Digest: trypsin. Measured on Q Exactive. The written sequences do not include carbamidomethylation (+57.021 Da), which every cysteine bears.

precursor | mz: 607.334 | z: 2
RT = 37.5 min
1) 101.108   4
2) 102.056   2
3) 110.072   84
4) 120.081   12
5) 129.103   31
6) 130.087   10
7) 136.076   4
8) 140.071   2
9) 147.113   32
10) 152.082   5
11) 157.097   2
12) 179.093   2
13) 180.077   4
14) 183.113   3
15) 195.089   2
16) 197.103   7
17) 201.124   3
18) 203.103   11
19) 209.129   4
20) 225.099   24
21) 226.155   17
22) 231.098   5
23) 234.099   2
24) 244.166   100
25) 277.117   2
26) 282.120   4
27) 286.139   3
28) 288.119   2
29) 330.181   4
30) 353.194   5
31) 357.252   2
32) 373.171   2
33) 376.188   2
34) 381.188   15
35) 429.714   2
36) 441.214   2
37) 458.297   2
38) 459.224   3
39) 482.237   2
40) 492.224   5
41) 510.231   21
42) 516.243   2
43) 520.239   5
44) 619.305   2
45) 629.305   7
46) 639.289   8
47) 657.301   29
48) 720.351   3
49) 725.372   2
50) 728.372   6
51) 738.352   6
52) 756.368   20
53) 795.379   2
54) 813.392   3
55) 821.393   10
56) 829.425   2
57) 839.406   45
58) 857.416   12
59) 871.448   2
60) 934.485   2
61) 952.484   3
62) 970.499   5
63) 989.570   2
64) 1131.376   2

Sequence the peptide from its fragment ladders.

The neutral mass of the precursor (m/z 607.334, 2+) is 1212.653 Da.

y series | from C-terminus | start H2O + H+ (19.018):
y1 147.113: +128.095 = K
y2 244.166: +97.053 = P
y3 357.252: +113.086 = L/I
y4 458.297: +101.045 = T
y(n) 989.570: +531.273 = a gap, left open
Between the last y ion and the whole peptide (MH+): 224.09 = tentatively H + S, order unknown

b ions: N-terminus first, starting mass one proton (1.007):
b2 225.099: +224.092 = tentatively H + S, order unknown
b3 282.120: +57.021 = G
b4 381.188: +99.068 = V
b5 510.231: +129.043 = E
b6 657.301: +147.070 = F
b7 756.368: +99.067 = V
b8 857.416: +101.048 = T
b9 970.499: +113.083 = L/I
From: last b ion; to: whole peptide (MH+ - H2O); difference: 225.15 = tentatively K + P, order unknown

The steps fix <224.092>GVEFVTLPK, where a mass stands for residues that they leave open. Read L as L or I.

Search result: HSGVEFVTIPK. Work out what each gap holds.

HS accounts for the 224.092 gap (calc. 224.091).
Its calculated mass is 1212.650 Da, and the precursor gives 1212.653.

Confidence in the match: 99%
Fragment ions: 101.108 [K immonium]; 102.056 [E immonium]; 110.072 [H immonium]; 120.081 [F immonium]; 129.103 [y1-H2O]; 130.087 [y1-NH3]; 147.113 [y1]; 157.097 [GV internal]; 183.113 [VT-H2O internal]; 197.103 [a2]; 201.124 [VT internal]; 225.099 [b2]; 226.155 [y2-H2O]; 244.166 [y2]; 277.117 [EF internal]; 282.120 [b3]; 286.139 [GVE internal]; 353.194 [a4]; 357.252 [y3]; 373.171 [SGVE internal]; 376.188 [VEF internal]; 381.188 [b4]; 458.297 [y4]; 482.237 [a5]; 492.224 [b5-H2O]; 510.231 [b5]; 629.305 [a6]; 639.289 [b6-H2O]; 657.301 [b6]; 728.372 [a7]; 738.352 [b7-H2O]; 756.368 [b7]; 829.425 [a8]; 839.406 [b8-H2O]; 857.416 [b8]; 952.484 [b9-H2O]; 970.499 [b9]; 989.570 [y9]